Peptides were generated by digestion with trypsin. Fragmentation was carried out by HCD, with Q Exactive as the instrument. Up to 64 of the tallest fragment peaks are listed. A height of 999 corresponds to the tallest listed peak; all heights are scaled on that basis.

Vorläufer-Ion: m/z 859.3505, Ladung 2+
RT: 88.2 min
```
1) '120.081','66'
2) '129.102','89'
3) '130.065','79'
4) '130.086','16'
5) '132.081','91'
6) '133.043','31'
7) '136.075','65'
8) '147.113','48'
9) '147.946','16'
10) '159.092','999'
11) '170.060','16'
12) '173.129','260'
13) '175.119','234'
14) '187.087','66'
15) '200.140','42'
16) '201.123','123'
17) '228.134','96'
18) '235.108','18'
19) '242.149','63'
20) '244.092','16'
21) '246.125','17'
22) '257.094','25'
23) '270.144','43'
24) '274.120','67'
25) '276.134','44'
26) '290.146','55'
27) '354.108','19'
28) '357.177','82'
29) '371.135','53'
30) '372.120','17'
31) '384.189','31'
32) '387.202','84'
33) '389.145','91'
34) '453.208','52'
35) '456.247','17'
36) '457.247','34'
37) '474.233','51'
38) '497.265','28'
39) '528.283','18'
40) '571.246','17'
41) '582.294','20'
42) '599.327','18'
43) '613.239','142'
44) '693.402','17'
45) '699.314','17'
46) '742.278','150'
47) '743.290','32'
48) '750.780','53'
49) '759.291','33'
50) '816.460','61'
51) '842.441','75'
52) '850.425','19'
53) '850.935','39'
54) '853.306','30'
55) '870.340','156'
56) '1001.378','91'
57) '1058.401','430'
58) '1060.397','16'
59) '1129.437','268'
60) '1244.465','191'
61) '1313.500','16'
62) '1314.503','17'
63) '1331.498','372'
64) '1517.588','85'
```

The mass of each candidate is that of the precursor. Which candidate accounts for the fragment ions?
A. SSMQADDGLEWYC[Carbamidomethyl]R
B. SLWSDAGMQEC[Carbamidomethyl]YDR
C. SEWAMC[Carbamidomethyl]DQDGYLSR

Best fit: B
Matched ions (b and y): 1 for A, 16 for B and 1 for C.

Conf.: 99%
Peak assignments: 133.043 [immonium C(cam)], 136.075 [immonium Y], 159.092 [immonium W], 173.129 [a2+], 175.119 [y1+], 201.123 [b2+], 244.092 [internal-DAG], 246.125 [internal-WS-CO], 274.120 [internal-WS], 290.146 [y2+], 371.135 [internal-WSD-H2O], 387.202 [b3+], 389.145 [internal-WSD], 453.208 [y3+], 474.233 [b4+], 571.246 [b5-H2O+], 613.239 [y4+], 699.314 [b7-H2O+], 742.278 [y5+], 750.780 [y12-NH3++], 759.291 [y12++], 853.306 [y6-NH3+], 870.340 [y6+], 1001.378 [y7+], 1058.401 [y8+], 1129.437 [y9+], 1244.465 [y10+], 1331.498 [y11+], 1517.588 [y12+]